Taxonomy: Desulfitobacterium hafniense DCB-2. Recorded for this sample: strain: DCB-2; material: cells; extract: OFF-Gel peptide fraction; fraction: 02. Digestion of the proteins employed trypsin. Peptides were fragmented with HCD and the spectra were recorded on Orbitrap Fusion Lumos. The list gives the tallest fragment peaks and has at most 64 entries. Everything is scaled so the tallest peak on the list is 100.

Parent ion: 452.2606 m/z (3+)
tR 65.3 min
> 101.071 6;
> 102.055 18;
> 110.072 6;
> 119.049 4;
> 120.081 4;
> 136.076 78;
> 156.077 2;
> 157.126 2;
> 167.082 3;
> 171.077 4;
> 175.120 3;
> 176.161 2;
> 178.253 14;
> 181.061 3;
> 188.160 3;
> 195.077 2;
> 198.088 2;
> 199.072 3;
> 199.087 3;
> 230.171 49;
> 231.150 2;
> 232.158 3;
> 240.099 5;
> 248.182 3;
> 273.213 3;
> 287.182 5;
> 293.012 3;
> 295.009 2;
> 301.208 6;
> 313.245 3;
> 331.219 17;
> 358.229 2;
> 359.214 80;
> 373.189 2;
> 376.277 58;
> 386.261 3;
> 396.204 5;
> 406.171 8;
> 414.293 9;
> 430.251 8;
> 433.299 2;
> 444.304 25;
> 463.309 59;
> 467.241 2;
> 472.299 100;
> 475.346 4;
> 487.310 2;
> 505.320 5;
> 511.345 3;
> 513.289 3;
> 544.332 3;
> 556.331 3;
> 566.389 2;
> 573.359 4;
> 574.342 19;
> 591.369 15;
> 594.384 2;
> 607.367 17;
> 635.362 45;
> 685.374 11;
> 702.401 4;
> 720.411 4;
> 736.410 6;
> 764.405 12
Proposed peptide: [+229.1629]-ELYEQSK[+229.1629]
Reliability: very high, 99%
Modified residues: a TMT 6/10/11-plex tag on the N-terminus and a TMT 6/10/11-plex tag on K7
Formula: C55[13C]8H101N11[15N]2O19
Monoisotopic mass: 1353.7546 Da
Error: +4.0 ppm
Backbone bonds with an ion: 6 of 6
From protein: 33 kDa chaperonin (hslO, B8FS68)
Protein positions: 288-294
Species: Desulfitobacterium hafniense
Fragment assignments:
mz,ion
472.30,b2+
359.21,b1+
136.08,imm Y
463.31,y2+
376.28,y1+
230.17,whole tag
635.36,b3+
444.30,a2+
574.34,y3-NH3+
102.06,imm E
331.22,a1+
607.37,a3+
591.37,y3+
764.41,b4+
736.41,a4+
101.07,imm Q
287.18,y3-H2O++
702.40,y4-H2O+
720.41,y4+
573.36,y3-H2O+
232.16,y2++